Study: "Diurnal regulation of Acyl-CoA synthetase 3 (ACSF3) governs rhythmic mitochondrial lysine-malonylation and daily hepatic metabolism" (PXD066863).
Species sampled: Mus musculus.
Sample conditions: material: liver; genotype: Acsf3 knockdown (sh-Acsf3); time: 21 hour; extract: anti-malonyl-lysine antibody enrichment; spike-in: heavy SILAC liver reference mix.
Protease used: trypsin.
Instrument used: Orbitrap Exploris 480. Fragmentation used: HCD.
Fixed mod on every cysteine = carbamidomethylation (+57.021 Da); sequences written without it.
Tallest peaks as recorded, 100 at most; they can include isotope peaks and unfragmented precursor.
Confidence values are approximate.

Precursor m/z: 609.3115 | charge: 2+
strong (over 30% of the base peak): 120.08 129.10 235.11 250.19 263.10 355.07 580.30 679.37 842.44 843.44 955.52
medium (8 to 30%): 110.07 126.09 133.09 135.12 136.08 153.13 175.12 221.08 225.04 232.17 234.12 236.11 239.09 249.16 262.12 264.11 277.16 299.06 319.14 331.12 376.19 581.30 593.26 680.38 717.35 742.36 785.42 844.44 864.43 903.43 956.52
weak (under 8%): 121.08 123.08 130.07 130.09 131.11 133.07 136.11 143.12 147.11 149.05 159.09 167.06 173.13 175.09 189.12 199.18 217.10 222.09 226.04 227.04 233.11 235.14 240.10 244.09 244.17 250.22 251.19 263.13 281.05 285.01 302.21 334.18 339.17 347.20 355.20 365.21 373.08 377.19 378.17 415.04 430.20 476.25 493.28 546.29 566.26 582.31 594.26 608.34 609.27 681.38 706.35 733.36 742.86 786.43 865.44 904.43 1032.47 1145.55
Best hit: DFIYVSQDPK[Label:13C(6)]
Confidence: 99%
Modifications: a heavy SILAC label on K10
Calculated mass: 1216.6071 Da
Precursor error: +1.1 ppm
Matched intensity: 55%
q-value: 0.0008
From protein: Trifunctional enzyme subunit beta, mitochondrial (Hadhb, Q99JY0)
Residues: 340-349
Order not fixed by the main ion series: D1-F2
Marked peaks: y1+ 153.13 | y2+ 250.19 | y3+ 365.21 | y4+ 493.28 | y5+ 580.30 | y6+ 679.37 | y7+ 842.44 | y8+ 955.52 | b2+ 263.10 | b3+ 376.19 | y1-H2O+ 135.12 | y1-NH3+ 136.11 | y2-H2O+ 232.17 | y3-H2O+ 347.20 | y4-NH3+ 476.25 | a2+ 235.11 | QD internal 244.09 | IY internal 277.16 | SQD internal 331.12 | VSQD internal 430.20 | immonium F 120.08 | immonium Y 136.08 | immonium F isotope 121.08 | a2+ isotope 236.11 | y2+ isotope 251.19 | b2+ isotope 264.11 | b3+ isotope 377.19 | y6+ isotope 680.38 | y6+ 2nd isotope 681.38 | y7+ isotope 843.44 | y7+ 2nd isotope 844.44 | y8+ isotope 956.52